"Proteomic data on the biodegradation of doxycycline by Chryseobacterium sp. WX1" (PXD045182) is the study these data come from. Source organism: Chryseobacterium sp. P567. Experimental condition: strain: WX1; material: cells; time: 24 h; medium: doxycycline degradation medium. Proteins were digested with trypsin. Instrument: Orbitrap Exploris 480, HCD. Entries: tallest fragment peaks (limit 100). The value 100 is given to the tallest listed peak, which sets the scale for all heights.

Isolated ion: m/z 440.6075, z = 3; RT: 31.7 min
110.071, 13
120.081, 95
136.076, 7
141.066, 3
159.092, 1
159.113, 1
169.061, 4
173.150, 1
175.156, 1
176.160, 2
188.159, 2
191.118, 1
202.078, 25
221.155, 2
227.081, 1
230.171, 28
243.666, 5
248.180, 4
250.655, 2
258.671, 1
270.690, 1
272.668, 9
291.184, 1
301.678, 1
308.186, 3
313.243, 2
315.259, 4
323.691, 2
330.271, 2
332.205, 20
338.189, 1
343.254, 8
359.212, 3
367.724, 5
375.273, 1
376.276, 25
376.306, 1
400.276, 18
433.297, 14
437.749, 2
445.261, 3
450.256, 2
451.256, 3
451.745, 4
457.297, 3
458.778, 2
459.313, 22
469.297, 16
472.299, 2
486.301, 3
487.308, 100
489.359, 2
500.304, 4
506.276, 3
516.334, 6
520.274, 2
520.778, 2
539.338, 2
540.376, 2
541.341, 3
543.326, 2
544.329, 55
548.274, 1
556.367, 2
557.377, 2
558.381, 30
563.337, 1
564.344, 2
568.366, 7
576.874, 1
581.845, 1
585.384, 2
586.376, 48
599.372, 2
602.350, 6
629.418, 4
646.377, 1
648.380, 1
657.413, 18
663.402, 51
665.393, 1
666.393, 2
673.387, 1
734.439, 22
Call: [TMT6plex]-LGSVAFT[Dehydrated]GK[TMT6plex]
Reliability: 90%
Chemical formula: C56[13C]8H104N12[15N]2O15 | Calculated monoisotopic mass: 1318.8015 Da | Precursor error: -0.6 ppm | Matched intensity: 71% | Backbone bonds with an ion: 8 of 8 | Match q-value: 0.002 | Residues the ladder does not order: none
Fragment ions:
F immonium: 120.081
int T[Dehydrated]G: 141.066
cleaved tag: 230.171
y(3)^2: 258.671
a(1): 315.259
y(4)-NH3^2: 323.691
y(4)^2: 332.205
b(1): 343.254
y(5)-NH3^2: 359.212
y(5)^2: 367.724
y(1): 376.276
b(2): 400.276
y(2): 433.297
a(3): 459.313
b(3)-H2O: 469.297
b(3): 487.308
y(3): 516.334
a(4): 558.381
b(4)-H2O: 568.366
b(4): 586.376
a(5): 629.418
y(4)-NH3: 646.377
b(5): 657.413
y(4): 663.402
y(5): 734.439